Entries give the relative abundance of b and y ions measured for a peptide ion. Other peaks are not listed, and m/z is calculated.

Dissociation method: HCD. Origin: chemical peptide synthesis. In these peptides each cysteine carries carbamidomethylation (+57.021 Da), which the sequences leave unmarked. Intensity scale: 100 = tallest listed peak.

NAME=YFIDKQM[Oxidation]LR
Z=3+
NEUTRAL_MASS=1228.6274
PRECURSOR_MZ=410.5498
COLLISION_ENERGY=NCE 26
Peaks
(175.1190,5)(y1) (288.2030,4)(y2) (311.1390,12)(b2) (346.1996,23)(y5++) (403.7131,37)(y6++) (435.2384,6)(y3) (460.2551,100)(y7++) (533.7893,64)(y8++)
(563.2970,18)(y4) (691.3920,9)(y5) (806.4189,19)(y6)
$$$$

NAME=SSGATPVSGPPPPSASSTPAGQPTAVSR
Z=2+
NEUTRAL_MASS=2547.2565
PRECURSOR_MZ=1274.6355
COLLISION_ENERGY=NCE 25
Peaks
(175.1190,8)(y1) (262.1510,20)(y2) (361.2194,8)(y3) (404.1776,10)(b5) (432.2565,5)(y4) (501.2303,1)(b6) (600.2988,15)(b7) (630.3569,49)(y6)
(687.3308,12)(b8) (744.3522,21)(b9) (758.4155,4)(y7) (805.9103,4)(y17++) (815.4370,10)(y8) (841.4050,15)(b10) (854.4366,5)(y18++) (886.4741,1)(y9)
(902.9630,93)(y19++) (931.4738,16)(y20++) (938.4578,7)(b11) (974.9898,11)(y21++) (983.5269,42)(y10) (1035.5105,3)(b12) (1073.0504,100)(y23++) (1084.5746,6)(y11)
(1123.5742,13)(y24++) (1159.0928,2)(y25++) (1171.6066,7)(y12) (1219.5953,3)(b14) (1258.6385,14)(y13) (1290.6324,7)(b15) (1329.6757,5)(y14) (1377.6644,3)(b16)
(1416.7078,1)(y15) (1464.6965,2)(b17) (1513.7605,5)(y16) (1565.7441,10)(b18) (1610.8132,9)(y17) (1707.8661,15)(y18) (1733.8341,2)(b20) (1804.9188,14)(y19)
(1861.9403,11)(y20) (1918.9141,8)(b22) (1948.9723,8)(y21)
$$$$

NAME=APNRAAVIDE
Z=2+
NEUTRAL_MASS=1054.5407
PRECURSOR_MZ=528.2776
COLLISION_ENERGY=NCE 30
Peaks
(148.0604,31)(y1) (169.0972,2)(b2) (255.6428,1)(b5++) (263.0874,90)(y2) (291.1613,7)(b6++) (340.6956,16)(b7++) (376.1714,12)(y3) (397.2376,4)(b8++)
(439.2412,4)(b4) (454.7511,15)(b9++) (475.2399,2)(y4) (492.7591,5)(y9++) (510.2783,7)(b5) (581.3154,26)(b6) (680.3839,100)(b7) (793.4679,66)(b8)
(887.4581,4)(y8) (908.4948,25)(b9) (984.5109,1)(y9)
$$$$

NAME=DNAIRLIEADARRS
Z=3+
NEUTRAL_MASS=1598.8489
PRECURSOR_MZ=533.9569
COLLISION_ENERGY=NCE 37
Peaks
(230.0771,10)(b2) (245.1482,100)(y4++) (262.1510,2)(y2) (285.6534,1)(b5++) (301.1143,4)(b3) (302.6617,1)(y5++) (338.1803,13)(y6++) (402.7016,1)(y7++)
(459.2436,2)(y8++) (489.2892,2)(y4) (515.7856,6)(y9++) (570.2994,3)(b5) (683.3835,3)(b6) (796.4676,2)(b7) (925.5101,7)(b8) (996.5472,6)(b9)
(1111.5742,21)(b10)
$$$$

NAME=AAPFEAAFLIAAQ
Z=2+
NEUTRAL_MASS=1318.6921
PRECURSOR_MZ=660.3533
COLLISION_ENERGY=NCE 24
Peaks
(143.0815,6)(b2) (147.0764,100)(y1) (218.1135,60)(y2) (240.1343,3)(b3) (289.1506,48)(y3) (387.2027,2)(b4) (402.2347,24)(y4) (515.3188,21)(y5)
(662.3872,15)(y6) (733.4243,5)(y7) (804.4614,3)(y8) (805.3879,19)(b8) (918.4720,30)(b9) (933.5040,2)(y9) (1031.5560,32)(b10) (1102.5931,17)(b11)
(1173.6302,8)(b12) (1177.6252,1)(y11)
$$$$